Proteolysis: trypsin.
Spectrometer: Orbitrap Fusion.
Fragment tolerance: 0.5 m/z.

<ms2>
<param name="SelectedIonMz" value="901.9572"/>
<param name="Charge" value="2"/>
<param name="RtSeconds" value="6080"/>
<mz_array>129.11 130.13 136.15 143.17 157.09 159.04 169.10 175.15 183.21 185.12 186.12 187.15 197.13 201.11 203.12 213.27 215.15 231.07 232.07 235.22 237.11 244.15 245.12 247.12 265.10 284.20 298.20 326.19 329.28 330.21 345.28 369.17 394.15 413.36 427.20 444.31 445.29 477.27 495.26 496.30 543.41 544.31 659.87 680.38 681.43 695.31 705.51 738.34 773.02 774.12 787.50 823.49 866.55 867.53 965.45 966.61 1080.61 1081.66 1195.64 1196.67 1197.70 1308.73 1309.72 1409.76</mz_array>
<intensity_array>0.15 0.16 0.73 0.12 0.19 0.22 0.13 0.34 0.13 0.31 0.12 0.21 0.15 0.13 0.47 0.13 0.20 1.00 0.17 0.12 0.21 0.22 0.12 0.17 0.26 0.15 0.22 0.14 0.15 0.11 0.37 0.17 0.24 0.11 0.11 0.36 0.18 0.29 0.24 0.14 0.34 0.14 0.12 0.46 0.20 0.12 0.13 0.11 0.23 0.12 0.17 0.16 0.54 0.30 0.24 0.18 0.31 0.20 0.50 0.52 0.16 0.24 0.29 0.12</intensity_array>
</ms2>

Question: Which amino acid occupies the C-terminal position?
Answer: Arginine (R).

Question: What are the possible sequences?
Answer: TEYTIDDVWHVVGLR - 99%

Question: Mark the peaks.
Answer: 136.15 -> Imm-Y | 157.09 -> y1-18 | 159.04 -> Imm-W | 175.15 -> y1 | 203.12 -> a2 | 231.07 -> b2 | 345.28 -> y3 | 394.15 -> b3 | 427.20 -> y4-17 | 444.31 -> y4 | 477.27 -> b4-18 | 495.26 -> b4 | 543.41 -> y5 | 544.31 -> y5 13C | 680.38 -> y6 | 681.43 -> y6 13C | 695.31 -> a6 | 705.51 -> y12(2+) | 866.55 -> y7 | 867.53 -> y7 13C | 965.45 -> y8 | 966.61 -> y8 13C | 1080.61 -> y9 | 1081.66 -> y9 13C | 1195.64 -> y10 | 1308.73 -> y11 | 1409.76 -> y12

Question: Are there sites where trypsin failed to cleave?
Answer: No, none.